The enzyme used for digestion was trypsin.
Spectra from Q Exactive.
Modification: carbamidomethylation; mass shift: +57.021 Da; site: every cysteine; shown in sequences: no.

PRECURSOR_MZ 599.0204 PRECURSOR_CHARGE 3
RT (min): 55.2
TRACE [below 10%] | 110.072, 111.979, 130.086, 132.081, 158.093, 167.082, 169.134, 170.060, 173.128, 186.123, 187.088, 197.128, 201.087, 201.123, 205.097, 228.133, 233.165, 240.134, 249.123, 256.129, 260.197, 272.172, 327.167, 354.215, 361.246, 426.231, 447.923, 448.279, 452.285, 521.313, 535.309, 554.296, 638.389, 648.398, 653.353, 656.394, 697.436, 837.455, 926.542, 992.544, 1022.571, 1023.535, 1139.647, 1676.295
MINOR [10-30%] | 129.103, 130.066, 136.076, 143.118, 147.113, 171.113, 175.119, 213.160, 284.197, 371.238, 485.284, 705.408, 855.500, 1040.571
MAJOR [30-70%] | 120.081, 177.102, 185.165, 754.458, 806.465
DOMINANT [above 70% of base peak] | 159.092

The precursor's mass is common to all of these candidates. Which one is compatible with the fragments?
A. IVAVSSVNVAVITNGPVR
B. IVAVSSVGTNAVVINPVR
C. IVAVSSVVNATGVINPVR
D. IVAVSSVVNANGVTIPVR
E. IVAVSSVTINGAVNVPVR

C
In terms of matched b and y ions, the counts are 9 for A, 9 for B, 13 for C, 10 for D and 8 for E.

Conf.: confident
Fragment annotation:
175.12  y1
371.24  y3
186.12  y3++
485.28  y4
697.44  y6
754.46  y7
855.50  y8
926.54  y9
1040.57  y10
1139.65  y11
213.16  b2
284.20  b3
656.39  b7
158.09  y1-NH3
354.22  y3-NH3
1022.57  y10-H2O
452.29  b5-H2O
638.39  b7-H2O
185.17  a2
Likely interfering peptide: GFWTGLSSTLK [z=2] - y1 147.11, b2 205.10, y2 260.20, y3 361.25, y4 448.28, y5 535.31, y7 705.41, y8 806.47, y9 992.54